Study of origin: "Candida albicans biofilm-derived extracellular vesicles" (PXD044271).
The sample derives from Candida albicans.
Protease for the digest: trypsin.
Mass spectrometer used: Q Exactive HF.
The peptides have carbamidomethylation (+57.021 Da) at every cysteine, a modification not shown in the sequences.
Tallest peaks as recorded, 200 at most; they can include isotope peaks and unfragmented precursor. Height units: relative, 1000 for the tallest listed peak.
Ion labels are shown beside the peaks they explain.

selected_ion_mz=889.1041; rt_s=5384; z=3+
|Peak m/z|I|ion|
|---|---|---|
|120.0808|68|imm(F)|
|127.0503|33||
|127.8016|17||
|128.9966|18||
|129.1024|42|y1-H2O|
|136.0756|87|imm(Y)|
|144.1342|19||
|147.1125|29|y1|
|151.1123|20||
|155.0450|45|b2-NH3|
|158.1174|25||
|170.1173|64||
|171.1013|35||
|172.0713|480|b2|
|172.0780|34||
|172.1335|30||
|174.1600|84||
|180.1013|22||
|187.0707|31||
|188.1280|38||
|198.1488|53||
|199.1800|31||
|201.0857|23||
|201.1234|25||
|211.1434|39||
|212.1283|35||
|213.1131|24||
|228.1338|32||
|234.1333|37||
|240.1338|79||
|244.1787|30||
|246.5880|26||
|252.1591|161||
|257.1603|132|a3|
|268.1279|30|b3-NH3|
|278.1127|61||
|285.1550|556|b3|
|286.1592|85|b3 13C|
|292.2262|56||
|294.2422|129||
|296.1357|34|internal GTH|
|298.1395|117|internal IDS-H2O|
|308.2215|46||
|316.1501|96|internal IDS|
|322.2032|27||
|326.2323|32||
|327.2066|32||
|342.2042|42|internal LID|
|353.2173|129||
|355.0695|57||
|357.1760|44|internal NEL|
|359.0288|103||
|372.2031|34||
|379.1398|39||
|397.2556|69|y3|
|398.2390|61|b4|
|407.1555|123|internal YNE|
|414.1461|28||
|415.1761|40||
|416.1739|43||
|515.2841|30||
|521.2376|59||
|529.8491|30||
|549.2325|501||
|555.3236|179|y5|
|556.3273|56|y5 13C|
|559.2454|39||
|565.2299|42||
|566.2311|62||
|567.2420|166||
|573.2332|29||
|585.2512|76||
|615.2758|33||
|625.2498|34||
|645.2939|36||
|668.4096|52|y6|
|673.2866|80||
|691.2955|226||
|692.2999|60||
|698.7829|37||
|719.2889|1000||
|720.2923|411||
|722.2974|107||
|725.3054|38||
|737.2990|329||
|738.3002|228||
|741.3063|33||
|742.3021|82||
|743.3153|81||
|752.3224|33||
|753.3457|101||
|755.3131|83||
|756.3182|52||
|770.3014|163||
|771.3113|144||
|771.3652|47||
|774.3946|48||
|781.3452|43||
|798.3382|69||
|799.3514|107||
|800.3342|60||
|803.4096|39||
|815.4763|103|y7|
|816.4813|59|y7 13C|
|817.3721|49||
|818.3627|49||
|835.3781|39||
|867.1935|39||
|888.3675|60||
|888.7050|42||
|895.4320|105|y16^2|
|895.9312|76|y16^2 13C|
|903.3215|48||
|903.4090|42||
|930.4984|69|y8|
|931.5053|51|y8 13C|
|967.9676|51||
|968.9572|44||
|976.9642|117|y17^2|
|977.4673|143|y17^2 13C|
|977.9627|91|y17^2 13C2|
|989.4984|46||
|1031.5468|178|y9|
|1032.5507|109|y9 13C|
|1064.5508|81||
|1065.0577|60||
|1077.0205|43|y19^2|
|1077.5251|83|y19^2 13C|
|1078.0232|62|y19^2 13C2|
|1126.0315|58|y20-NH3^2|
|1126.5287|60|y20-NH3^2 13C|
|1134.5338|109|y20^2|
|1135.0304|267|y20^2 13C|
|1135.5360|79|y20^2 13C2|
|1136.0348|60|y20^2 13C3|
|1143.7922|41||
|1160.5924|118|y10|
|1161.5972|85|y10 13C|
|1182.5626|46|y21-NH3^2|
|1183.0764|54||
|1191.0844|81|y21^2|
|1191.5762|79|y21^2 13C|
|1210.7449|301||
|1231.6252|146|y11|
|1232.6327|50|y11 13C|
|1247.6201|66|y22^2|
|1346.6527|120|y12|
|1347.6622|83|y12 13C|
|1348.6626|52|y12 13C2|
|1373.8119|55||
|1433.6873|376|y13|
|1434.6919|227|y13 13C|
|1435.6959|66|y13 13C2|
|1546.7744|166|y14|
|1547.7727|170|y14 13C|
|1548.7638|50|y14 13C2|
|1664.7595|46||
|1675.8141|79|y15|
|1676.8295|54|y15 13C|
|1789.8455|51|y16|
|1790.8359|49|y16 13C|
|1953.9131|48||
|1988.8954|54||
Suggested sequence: GNLIDSIYNELSDAETDFIGTHLK
Match probability: 99%
PTMs: none | Matched intensity: 45% | From protein: Asm3p (ASM3, Q5ABD3) | Location: 37-60 | Protein's organism: Candida albicans | Stretches of unproven order: G1-N2, S6-I7, G20-T21, H22-L23